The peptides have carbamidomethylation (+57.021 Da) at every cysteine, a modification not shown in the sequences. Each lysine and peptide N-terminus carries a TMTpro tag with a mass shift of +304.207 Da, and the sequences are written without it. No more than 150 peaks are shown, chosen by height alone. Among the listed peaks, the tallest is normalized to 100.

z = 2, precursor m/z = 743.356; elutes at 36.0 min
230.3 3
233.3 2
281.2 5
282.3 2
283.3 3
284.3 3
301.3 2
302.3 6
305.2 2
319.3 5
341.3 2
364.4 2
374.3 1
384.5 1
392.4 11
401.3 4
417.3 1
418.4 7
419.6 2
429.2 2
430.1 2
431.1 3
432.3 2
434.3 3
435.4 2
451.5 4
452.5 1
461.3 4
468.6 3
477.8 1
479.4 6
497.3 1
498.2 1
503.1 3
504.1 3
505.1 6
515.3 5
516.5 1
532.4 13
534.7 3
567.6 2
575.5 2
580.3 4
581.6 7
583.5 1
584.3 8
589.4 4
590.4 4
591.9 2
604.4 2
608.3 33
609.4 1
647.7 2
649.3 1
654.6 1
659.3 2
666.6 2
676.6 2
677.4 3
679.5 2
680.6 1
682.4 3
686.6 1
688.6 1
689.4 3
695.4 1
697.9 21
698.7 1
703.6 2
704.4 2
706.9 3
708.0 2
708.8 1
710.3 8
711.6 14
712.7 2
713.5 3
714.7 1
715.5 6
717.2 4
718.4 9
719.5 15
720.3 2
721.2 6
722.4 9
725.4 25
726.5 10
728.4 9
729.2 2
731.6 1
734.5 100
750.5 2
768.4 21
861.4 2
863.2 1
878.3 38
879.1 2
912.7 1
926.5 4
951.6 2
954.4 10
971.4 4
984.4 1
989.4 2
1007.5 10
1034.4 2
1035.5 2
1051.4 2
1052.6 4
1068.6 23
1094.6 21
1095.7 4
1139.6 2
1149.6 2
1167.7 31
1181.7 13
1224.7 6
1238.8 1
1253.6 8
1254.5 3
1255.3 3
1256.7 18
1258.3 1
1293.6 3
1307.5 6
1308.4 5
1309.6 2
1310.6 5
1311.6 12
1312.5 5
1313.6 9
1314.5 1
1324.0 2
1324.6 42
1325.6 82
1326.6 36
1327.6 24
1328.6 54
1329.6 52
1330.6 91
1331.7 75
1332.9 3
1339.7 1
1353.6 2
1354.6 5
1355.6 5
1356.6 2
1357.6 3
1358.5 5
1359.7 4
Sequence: SSECWNVGSR [0.99]
Intensity explained: 31%; Bonds covered: 9 of 9; Measured neutral mass: 1484.697 Da; Stretches of unproven order: none
Peak assignments: 319.3 (y3); 364.4 (a1); 392.4 (b1); 401.3 (y4-NH3); 418.4 (y4); 461.3 (b2-H2O); 479.4 (b2); 515.3 (y5-NH3); 532.4 (y5); 580.3 (a3); 590.4 (b3-H2O); 608.3 (b3); 609.4 (b3 M+1); 718.4 (y6); 734.5 (precursor-H2O^2); 768.4 (b4); 861.4 (y7-NH3); 878.3 (y7); 954.4 (b5); 1007.5 (y8); 1051.4 (b6-NH3); 1068.6 (b6); 1094.6 (y9); 1095.7 (y9 M+1); 1167.7 (b7); 1224.7 (b8); 1293.6 (b9-H2O); 1311.6 (b9); 1312.5 (b9 M+1)

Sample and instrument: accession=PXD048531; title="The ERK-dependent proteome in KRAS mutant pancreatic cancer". Organism(s): Homo sapiens. Experimental condition: material: cultured cells; health: pancreatic ductal adenocarcinoma (KRAS mutant); extract: total peptides (global proteome); multiplexed conditions: SCH772984 1 uM vs vehicle (DMSO), 1 h and 24 h; fraction: 15. The peptides come from proteins digested with trypsin. The instrument was Orbitrap Fusion Lumos, and the fragmentation method was CID. Fragments were measured at unit resolution, so match them within 0.5 m/z.